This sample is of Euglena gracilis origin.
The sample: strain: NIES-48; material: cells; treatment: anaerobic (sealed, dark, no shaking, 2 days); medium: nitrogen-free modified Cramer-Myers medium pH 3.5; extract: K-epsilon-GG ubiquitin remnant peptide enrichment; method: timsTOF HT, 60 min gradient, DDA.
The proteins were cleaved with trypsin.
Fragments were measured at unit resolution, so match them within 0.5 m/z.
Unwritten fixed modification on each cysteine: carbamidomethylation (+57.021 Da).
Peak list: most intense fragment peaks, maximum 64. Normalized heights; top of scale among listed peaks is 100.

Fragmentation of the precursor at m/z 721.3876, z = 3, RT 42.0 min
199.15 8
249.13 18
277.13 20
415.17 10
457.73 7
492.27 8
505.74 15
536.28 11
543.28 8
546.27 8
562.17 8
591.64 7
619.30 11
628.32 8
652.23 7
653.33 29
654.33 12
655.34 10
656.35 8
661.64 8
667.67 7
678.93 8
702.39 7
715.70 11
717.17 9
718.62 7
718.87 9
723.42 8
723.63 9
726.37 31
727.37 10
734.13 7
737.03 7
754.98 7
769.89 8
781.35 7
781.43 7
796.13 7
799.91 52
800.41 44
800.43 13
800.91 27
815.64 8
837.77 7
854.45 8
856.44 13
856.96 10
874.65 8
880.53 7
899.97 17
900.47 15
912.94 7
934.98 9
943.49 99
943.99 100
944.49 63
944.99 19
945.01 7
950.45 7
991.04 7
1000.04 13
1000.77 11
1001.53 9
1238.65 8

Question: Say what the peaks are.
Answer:
m/z 653.33: y5
m/z 781.43: y6 +K
m/z 505.74: y8++ +ND
m/z 619.30: y10++ +QV
m/z 726.37: y12++ +TL
m/z 799.91: y13++ +F
m/z 856.44: y14++ +I
m/z 899.97: y15++ +S
m/z 943.99: y16++ +S
m/z 1000.04: y17++ +L
m/z 277.13: b2 +YL
m/z 991.04: y17-H2O++
m/z 249.13: a2
m/z 536.28: a5
m/z 715.70: p-H2O+++
m/z 654.33: y5 isotope

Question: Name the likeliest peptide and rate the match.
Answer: YLSSIFTLQVNDKPHLMR
Confidence: confident, 99%
Lower-ranked matches: none in contention

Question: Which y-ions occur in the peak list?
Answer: y5, y6, y8, y10, y12, y13, y14, y15, y16 and y17.

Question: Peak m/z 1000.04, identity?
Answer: The ion observed at m/z 1000.04 is y17++. It represents the last 17 residues (LSSIFTLQVNDKPHLMR), charge 2+.

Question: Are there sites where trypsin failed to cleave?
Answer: There are none.